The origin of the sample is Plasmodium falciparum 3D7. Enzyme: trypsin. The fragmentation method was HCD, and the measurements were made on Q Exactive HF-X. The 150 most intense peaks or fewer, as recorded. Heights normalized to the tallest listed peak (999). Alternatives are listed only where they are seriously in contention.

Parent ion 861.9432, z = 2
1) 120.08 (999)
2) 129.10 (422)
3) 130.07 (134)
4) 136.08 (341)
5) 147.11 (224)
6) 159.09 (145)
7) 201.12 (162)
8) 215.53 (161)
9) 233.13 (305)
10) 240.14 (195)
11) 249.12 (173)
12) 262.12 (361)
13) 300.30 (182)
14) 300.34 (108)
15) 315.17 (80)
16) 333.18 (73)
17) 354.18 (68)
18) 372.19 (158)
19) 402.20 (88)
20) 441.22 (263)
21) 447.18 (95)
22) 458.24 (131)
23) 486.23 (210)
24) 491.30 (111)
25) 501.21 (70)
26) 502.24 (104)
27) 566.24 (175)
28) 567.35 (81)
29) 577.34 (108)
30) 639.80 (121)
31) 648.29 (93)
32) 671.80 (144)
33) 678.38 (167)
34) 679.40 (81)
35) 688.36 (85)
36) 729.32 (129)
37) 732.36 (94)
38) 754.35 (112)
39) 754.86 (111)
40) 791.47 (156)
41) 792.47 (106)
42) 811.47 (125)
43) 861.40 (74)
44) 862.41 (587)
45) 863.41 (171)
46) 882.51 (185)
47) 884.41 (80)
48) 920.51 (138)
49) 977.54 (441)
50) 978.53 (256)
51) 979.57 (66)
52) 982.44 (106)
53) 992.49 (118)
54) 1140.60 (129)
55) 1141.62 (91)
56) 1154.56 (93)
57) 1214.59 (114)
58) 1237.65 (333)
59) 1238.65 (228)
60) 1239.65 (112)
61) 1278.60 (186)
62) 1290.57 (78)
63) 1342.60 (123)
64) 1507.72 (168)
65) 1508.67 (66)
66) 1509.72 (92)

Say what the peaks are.
120.08,imm. F
129.10,y1-H2O+
136.08,imm. Y
147.11,y1+
354.18,b3-H2O+
372.19,b3+
458.24,a4+
486.23,b4+
577.34,y5+
678.38,y6+
729.32,b6-NH3+
791.47,y7+
792.47,y7+ isotope
920.51,y8+
977.54,y9+
1140.60,y10+
1237.65,y11+
1238.65,y11+ isotope
1239.65,y11+ 2nd isotope

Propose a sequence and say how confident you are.
[-17.0265]-QLFNPYGEITSMIVK
Confidence: 99%

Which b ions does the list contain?
b3 and b4.

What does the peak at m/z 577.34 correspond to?
The ion y5+ gives the peak at m/z 577.34; it corresponds to the last 5 residues (SMIVK), charge 1+.

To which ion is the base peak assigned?
The annotation at m/z 120.08 is imm. F, which stands for the immonium ion of phenylalanine.

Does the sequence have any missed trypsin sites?
Zero.